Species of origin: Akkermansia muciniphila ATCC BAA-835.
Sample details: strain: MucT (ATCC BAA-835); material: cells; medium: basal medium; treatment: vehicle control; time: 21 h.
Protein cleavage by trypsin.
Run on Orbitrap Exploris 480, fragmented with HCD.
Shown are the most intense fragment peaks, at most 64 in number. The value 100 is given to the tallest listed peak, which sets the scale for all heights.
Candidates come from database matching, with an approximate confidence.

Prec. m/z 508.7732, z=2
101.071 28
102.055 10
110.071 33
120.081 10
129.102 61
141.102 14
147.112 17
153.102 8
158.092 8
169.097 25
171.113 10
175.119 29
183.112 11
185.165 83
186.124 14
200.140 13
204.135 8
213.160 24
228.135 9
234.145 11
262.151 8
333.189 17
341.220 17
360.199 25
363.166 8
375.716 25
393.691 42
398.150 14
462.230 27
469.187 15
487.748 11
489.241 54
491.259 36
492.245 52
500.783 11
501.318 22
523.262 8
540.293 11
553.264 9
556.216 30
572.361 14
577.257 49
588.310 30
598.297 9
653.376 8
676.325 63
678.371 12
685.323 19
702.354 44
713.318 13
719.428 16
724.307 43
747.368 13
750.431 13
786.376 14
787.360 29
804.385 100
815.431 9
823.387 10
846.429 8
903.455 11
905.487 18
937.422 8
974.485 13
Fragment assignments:
101.071 → imm. Q
102.055 → imm. E
158.092 → y1-NH3
175.119 → y1
185.165 → a2
213.160 → b2
262.151 → y2
333.189 → y3
341.220 → b3
393.691 → y7-H2O^2
462.230 → y4
577.257 → y5
676.325 → y6
786.376 → y7-H2O
787.360 → y7-NH3
804.385 → y7
903.455 → y8
Best candidate: LVQVDEASR
Conf.: 0.99
Also possible: none close
Mods: none | Monoisotopic mass: 1015.5298 Da | Error: +2.0 ppm | Matched intensity: 39% | Protein: Small ribosomal subunit protein uS9 (rpsI, B2URH5) | Location: 88-96 | Taxon: Akkermansia muciniphila | Neutral mass: 1015.532 Da | Termini: one end was not made by the enzyme | Residues the ladder does not order: none